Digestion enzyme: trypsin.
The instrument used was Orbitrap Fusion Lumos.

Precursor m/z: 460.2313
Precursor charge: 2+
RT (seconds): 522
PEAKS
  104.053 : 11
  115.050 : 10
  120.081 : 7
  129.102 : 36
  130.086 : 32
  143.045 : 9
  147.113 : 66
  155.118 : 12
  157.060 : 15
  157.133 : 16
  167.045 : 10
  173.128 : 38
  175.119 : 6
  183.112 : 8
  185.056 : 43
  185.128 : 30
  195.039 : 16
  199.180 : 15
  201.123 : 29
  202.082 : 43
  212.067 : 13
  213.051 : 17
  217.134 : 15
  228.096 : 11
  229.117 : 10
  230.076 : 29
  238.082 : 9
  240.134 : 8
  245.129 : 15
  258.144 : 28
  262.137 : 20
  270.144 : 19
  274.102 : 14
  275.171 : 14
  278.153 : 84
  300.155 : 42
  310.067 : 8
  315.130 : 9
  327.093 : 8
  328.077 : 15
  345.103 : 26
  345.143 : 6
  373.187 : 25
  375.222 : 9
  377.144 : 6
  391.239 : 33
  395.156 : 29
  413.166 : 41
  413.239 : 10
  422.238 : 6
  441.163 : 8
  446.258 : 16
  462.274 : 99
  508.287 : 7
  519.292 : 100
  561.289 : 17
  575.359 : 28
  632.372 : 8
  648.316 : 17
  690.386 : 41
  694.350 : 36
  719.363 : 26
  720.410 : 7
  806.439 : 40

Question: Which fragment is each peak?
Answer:
y1	147.113
y2	278.153
y3	391.239
y4	462.274
y5	575.359
y6	690.386
b2	230.076
b3	345.103
y1-H2O	129.102
y1-NH3	130.086
b2-H2O	212.067
b2-NH3	213.051
b3-H2O	327.093
b3-NH3	328.077
b4-NH3	441.163
a2	202.082
int. DIA	300.155
int. DIAL	413.239
imm(M)	104.053

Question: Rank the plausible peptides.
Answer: DNDIALMK (secure)

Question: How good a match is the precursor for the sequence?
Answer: The mass error is 0.0 ppm, as the calculated m/z is 460.2313.